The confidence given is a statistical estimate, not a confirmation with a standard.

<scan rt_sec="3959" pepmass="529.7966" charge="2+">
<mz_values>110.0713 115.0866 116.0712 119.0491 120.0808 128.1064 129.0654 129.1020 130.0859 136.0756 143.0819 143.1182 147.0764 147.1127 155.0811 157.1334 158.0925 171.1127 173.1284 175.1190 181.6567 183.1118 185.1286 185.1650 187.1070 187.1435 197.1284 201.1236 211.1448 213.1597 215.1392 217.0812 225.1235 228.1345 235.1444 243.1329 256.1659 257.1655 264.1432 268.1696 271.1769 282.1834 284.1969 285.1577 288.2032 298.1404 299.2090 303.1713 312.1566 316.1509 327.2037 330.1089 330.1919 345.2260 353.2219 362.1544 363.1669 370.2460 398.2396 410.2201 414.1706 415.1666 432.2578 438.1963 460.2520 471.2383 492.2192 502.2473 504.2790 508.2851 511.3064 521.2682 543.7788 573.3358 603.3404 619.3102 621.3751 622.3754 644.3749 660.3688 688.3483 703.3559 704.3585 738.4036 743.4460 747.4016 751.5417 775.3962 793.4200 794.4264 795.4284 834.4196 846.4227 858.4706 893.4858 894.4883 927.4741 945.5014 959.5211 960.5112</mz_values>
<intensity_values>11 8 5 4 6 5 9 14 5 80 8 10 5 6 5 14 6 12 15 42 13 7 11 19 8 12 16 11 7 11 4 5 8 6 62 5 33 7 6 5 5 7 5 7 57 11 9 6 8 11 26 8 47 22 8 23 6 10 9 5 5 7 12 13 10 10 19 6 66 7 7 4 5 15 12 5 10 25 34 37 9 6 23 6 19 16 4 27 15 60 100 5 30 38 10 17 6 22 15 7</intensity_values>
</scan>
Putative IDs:
1) VTDVALDGLR	99%
Mods: none; Molecular formula: C45H79N13O16; Mass error: +1.8 ppm; Matched intensity: 21%; Cleavages seen: 9 of 9; Species: Mycobacterium tuberculosis; Observed mass: 1057.579 Da; Order not fixed by the main ion series: none
Fragment matches: y1-NH3+ = 158.0925; a2+ = 173.1284; y1+ = 175.1190; b2-H2O+ = 183.1118; b2+ = 201.1236; y2-NH3+ = 271.1769; VAL internal = 284.1969; y2+ = 288.2032; b3-H2O+ = 298.1404; b3+ = 316.1509; y3+ = 345.2260; y4+ = 460.2520; y5+ = 573.3358; y6+ = 644.3749; y7+ = 743.4460; y8+ = 858.4706; y9+ = 959.5211

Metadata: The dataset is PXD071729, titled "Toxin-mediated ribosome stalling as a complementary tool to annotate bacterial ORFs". The biological source of the sample is Mycobacterium tuberculosis H37Rv. Proteolysis: trypsin. The mass spectrometer was Orbitrap Eclipse.